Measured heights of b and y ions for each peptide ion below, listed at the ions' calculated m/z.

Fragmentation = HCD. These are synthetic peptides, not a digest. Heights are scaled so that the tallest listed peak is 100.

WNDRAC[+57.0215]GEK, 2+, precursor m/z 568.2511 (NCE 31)
m_z 147.113 rel 1 assignment y1+
m_z 301.130 rel 19 assignment b2+
m_z 333.177 rel 1 assignment y3+
m_z 416.156 rel 29 assignment b3+
m_z 475.211 rel 1 assignment y8++
m_z 493.208 rel 1 assignment y4+
m_z 572.258 rel 1 assignment b4+
m_z 643.295 rel 1 assignment b5+
m_z 720.346 rel 56 assignment y6+
m_z 835.373 rel 100 assignment y7+
m_z 949.416 rel 62 assignment y8+

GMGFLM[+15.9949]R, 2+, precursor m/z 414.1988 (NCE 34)
m_z 175.119 rel 100 assignment y1+
m_z 189.069 rel 32 assignment b2+
m_z 246.091 rel 9 assignment b3+
m_z 291.657 rel 3 assignment y4++
m_z 322.154 rel 15 assignment y2+
m_z 435.238 rel 31 assignment y3+
m_z 582.307 rel 9 assignment y4+
m_z 639.328 rel 55 assignment y5+

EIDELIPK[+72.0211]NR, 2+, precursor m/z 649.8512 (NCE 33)
m_z 175.119 rel 8 assignment y1+
m_z 243.134 rel 5 assignment b2+
m_z 289.162 rel 2 assignment y2+
m_z 350.211 rel 1 assignment y5++
m_z 358.161 rel 16 assignment b3+
m_z 487.203 rel 11 assignment b4+
m_z 489.278 rel 2 assignment y3+
m_z 586.331 rel 100 assignment y4+
m_z 600.288 rel 4 assignment b5+
m_z 699.415 rel 26 assignment y5+
m_z 812.499 rel 14 assignment y6+
m_z 941.541 rel 7 assignment y7+
m_z 1056.568 rel 27 assignment y8+

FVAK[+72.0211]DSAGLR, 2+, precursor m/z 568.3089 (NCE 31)
m_z 175.119 rel 25 assignment y1+
m_z 247.144 rel 43 assignment b2+
m_z 288.203 rel 5 assignment y2+
m_z 317.166 rel 1 assignment b5++
m_z 318.181 rel 6 assignment b3+
m_z 345.224 rel 8 assignment y3+
m_z 360.682 rel 1 assignment b6++
m_z 396.200 rel 3 assignment b7++
m_z 409.722 rel 8 assignment y7++
m_z 416.262 rel 6 assignment y4+
m_z 445.241 rel 16 assignment y8++
m_z 494.775 rel 2 assignment y9++
m_z 503.294 rel 27 assignment y5+
m_z 518.297 rel 1 assignment b4+
m_z 618.321 rel 62 assignment y6+
m_z 633.324 rel 2 assignment b5+
m_z 720.356 rel 5 assignment b6+
m_z 818.437 rel 30 assignment y7+
m_z 848.415 rel 1 assignment b8+
m_z 889.474 rel 100 assignment y8+
m_z 988.542 rel 5 assignment y9+

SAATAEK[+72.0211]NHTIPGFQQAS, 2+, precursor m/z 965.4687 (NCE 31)
m_z 106.050 rel 15 assignment y1+
m_z 159.076 rel 31 assignment b2+
m_z 177.087 rel 13 assignment y2+
m_z 230.114 rel 14 assignment b3+
m_z 305.146 rel 14 assignment y3+
m_z 331.161 rel 15 assignment b4+
m_z 433.204 rel 9 assignment y4+
m_z 580.273 rel 1 assignment y5+
m_z 598.799 rel 1 assignment b11++
m_z 647.325 rel 5 assignment b12++
m_z 700.352 rel 4 assignment y12++
m_z 731.357 rel 5 assignment b7+
m_z 734.347 rel 100 assignment y7+
m_z 845.400 rel 2 assignment b8+
m_z 847.431 rel 4 assignment y8+
m_z 877.429 rel 4 assignment b16++
m_z 948.479 rel 10 assignment y9+
m_z 982.459 rel 11 assignment b9+
m_z 1083.506 rel 26 assignment b10+
m_z 1196.591 rel 50 assignment b11+
m_z 1199.580 rel 9 assignment y11+
m_z 1293.643 rel 4 assignment b12+
m_z 1497.733 rel 1 assignment b14+

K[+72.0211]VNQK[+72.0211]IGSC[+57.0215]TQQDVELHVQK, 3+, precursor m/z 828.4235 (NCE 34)
m_z 147.113 rel 28 assignment y1+
m_z 275.171 rel 33 assignment y2+
m_z 300.192 rel 66 assignment b2+
m_z 371.708 rel 21 assignment b5++
m_z 374.240 rel 46 assignment y3+
m_z 414.235 rel 30 assignment b3+
m_z 426.751 rel 9 assignment y7++
m_z 428.250 rel 11 assignment b6++
m_z 456.761 rel 9 assignment b7++
m_z 511.299 rel 94 assignment y4+
m_z 542.293 rel 64 assignment b4+
m_z 624.383 rel 54 assignment y5+
m_z 742.409 rel 72 assignment b5+
m_z 753.425 rel 69 assignment y6+
m_z 852.494 rel 49 assignment y7+
m_z 855.493 rel 43 assignment b6+
m_z 912.515 rel 9 assignment b7+
m_z 967.521 rel 100 assignment y8+
m_z 999.547 rel 11 assignment b8+
m_z 1095.579 rel 54 assignment y9+
m_z 1223.638 rel 29 assignment y10+
m_z 1324.686 rel 34 assignment y11+
m_z 1628.770 rel 12 assignment y14+

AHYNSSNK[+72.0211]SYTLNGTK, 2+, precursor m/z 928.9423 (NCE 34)
m_z 147.113 rel 7 assignment y1+
m_z 209.103 rel 100 assignment b2+
m_z 248.160 rel 5 assignment y2+
m_z 305.182 rel 12 assignment y3+
m_z 372.167 rel 39 assignment b3+
m_z 419.225 rel 20 assignment y4+
m_z 486.210 rel 8 assignment b4+
m_z 532.309 rel 9 assignment y5+
m_z 573.242 rel 3 assignment b5+
m_z 633.357 rel 17 assignment y6+
m_z 796.420 rel 5 assignment y7+
m_z 883.452 rel 12 assignment y8+
m_z 893.424 rel 4 assignment y15++
m_z 974.433 rel 9 assignment b8+
m_z 1083.568 rel 4 assignment y9+
m_z 1197.611 rel 5 assignment y10+
m_z 1284.643 rel 6 assignment y11+
m_z 1371.675 rel 7 assignment y12+
m_z 1485.718 rel 9 assignment y13+
m_z 1648.781 rel 13 assignment y14+

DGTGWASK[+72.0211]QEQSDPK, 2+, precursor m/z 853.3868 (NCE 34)
m_z 147.113 rel 59 assignment y1+
m_z 244.166 rel 100 assignment y2+
m_z 274.103 rel 26 assignment b3+
m_z 331.125 rel 13 assignment b4+
m_z 831.384 rel 14 assignment y7+
m_z 1118.532 rel 37 assignment y9+
m_z 1189.570 rel 39 assignment y10+

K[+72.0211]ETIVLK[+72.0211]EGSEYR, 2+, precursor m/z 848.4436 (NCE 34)
m_z 175.119 rel 13 assignment y1+
m_z 330.166 rel 52 assignment b2+
m_z 338.182 rel 25 assignment y2+
m_z 431.214 rel 75 assignment b3+
m_z 467.225 rel 4 assignment y3+
m_z 470.722 rel 1 assignment y7++
m_z 544.298 rel 10 assignment b4+
m_z 554.257 rel 5 assignment y4+
m_z 611.278 rel 40 assignment y5+
m_z 643.366 rel 7 assignment b5+
m_z 740.321 rel 40 assignment y6+
m_z 756.450 rel 2 assignment b6+
m_z 940.437 rel 66 assignment y7+
m_z 1053.521 rel 100 assignment y8+
m_z 1152.589 rel 97 assignment y9+
m_z 1265.674 rel 31 assignment y10+
m_z 1366.721 rel 59 assignment y11+
m_z 1495.764 rel 11 assignment y12+

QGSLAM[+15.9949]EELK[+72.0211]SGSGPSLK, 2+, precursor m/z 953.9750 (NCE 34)
m_z 147.113 rel 15 assignment y1+
m_z 186.087 rel 18 assignment b2+
m_z 260.197 rel 13 assignment y2+
m_z 273.119 rel 27 assignment b3+
m_z 347.229 rel 4 assignment y3+
m_z 386.203 rel 5 assignment b4+
m_z 444.282 rel 29 assignment y4+
m_z 457.241 rel 6 assignment b5+
m_z 501.303 rel 37 assignment y5+
m_z 588.335 rel 21 assignment y6+
m_z 604.276 rel 3 assignment b6+
m_z 645.357 rel 45 assignment y7+
m_z 732.389 rel 100 assignment y8+
m_z 932.505 rel 58 assignment y9+
m_z 1045.589 rel 42 assignment y10+
m_z 1174.631 rel 44 assignment y11+
m_z 1303.674 rel 50 assignment y12+
m_z 1450.709 rel 21 assignment y13+
m_z 1521.746 rel 16 assignment y14+
m_z 1634.831 rel 4 assignment y15+

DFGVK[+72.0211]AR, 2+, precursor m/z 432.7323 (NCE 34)
m_z 175.119 rel 17 assignment y1+
m_z 246.156 rel 7 assignment y2+
m_z 263.103 rel 13 assignment b2+
m_z 273.174 rel 2 assignment y4++
m_z 301.685 rel 1 assignment y5++
m_z 320.124 rel 8 assignment b3+
m_z 446.272 rel 33 assignment y3+
m_z 545.341 rel 12 assignment y4+
m_z 602.362 rel 100 assignment y5+
m_z 749.430 rel 1 assignment y6+

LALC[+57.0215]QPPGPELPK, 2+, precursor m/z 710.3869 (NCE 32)
m_z 147.113 rel 9 assignment y1+
m_z 185.128 rel 28 assignment b2+
m_z 244.166 rel 22 assignment y2+
m_z 298.213 rel 13 assignment b3+
m_z 357.250 rel 12 assignment y3+
m_z 369.213 rel 5 assignment y7++
m_z 417.740 rel 3 assignment y8++
m_z 458.243 rel 6 assignment b4+
m_z 481.769 rel 1 assignment y9++
m_z 561.784 rel 2 assignment y10++
m_z 583.345 rel 2 assignment y5+
m_z 586.302 rel 5 assignment b5+
m_z 640.366 rel 9 assignment y6+
m_z 653.845 rel 1 assignment y12++
m_z 683.354 rel 2 assignment b6+
m_z 737.419 rel 20 assignment y7+
m_z 780.407 rel 1 assignment b7+
m_z 834.472 rel 100 assignment y8+
m_z 837.429 rel 1 assignment b8+
m_z 934.482 rel 1 assignment b9+
m_z 962.531 rel 5 assignment y9+
m_z 1063.524 rel 1 assignment b10+
m_z 1122.561 rel 7 assignment y10+
m_z 1176.608 rel 1 assignment b11+
m_z 1235.645 rel 2 assignment y11+
m_z 1306.682 rel 1 assignment y12+

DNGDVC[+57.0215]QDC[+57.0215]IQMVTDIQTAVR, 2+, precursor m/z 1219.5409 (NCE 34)
m_z 175.119 rel 62 assignment y1+
m_z 230.077 rel 11 assignment b2+
m_z 274.187 rel 13 assignment y2+
m_z 402.126 rel 40 assignment b4+
m_z 446.272 rel 20 assignment y4+
m_z 574.331 rel 33 assignment y5+
m_z 687.415 rel 64 assignment y6+
m_z 802.442 rel 27 assignment y7+
m_z 903.489 rel 100 assignment y8+
m_z 1002.558 rel 39 assignment y9+
m_z 1133.598 rel 53 assignment y10+
m_z 1261.657 rel 58 assignment y11+
m_z 1374.741 rel 27 assignment y12+
m_z 1534.772 rel 24 assignment y13+
m_z 1649.799 rel 32 assignment y14+

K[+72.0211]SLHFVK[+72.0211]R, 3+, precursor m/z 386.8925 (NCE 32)
m_z 175.119 rel 100 assignment y1+
m_z 201.123 rel 9 assignment b3++
m_z 237.655 rel 1 assignment y3++
m_z 269.653 rel 14 assignment b4++
m_z 311.190 rel 11 assignment y4++
m_z 343.187 rel 9 assignment b5++
m_z 375.235 rel 29 assignment y2+
m_z 379.719 rel 85 assignment y5++
m_z 401.239 rel 11 assignment b3+
m_z 436.261 rel 12 assignment y6++
m_z 474.303 rel 55 assignment y3+
m_z 479.777 rel 66 assignment y7++
m_z 538.298 rel 16 assignment b4+
m_z 621.372 rel 59 assignment y4+
m_z 685.367 rel 2 assignment b5+
m_z 758.431 rel 9 assignment y5+
m_z 784.435 rel 2 assignment b6+